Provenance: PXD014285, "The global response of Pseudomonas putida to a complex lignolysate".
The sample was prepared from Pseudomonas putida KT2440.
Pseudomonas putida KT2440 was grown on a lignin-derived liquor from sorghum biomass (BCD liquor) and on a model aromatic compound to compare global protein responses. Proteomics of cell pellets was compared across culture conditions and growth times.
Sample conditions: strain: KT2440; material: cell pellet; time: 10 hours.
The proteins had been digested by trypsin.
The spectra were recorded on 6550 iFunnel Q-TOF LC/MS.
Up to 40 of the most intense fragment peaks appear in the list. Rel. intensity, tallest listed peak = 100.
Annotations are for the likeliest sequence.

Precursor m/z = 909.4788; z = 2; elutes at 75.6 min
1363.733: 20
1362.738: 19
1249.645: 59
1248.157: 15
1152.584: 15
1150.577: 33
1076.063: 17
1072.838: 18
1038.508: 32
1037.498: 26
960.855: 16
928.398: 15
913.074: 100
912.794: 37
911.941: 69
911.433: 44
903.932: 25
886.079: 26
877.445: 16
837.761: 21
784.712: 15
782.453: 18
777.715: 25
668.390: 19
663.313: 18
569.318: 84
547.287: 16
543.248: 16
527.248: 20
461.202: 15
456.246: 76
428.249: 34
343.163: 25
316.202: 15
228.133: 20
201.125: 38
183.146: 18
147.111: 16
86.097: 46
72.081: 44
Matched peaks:
147.11	y1 +K
547.29	y5
1037.50	y9
1150.58	y10 +I
1249.65	y11 +V
1362.74	y12 +I
343.16	b4
456.25	b5 +L
569.32	b6 +I
668.39	b7 +V
201.13	a2
428.25	a5
228.13	int. IGG
461.20	int. IDMT
72.08	Imm-V
86.10	Imm-L/I
1038.51	y9 isotope
1363.73	y12 isotope
Proposed sequence: DIGGLIVIDFIDMTPAK
Estimated probability: 0.90
Other contenders: none
Mods: none; Error: -11.8 ppm; Backbone bonds with an ion: 7 of 16; Source protein: Ribonuclease E (rne, Q88LM4); Location: 335-351; Species: Pseudomonas putida; Observed mass: 1816.943 Da; Order not shown by the fragments: D1-G4, D9-D12, M13-A16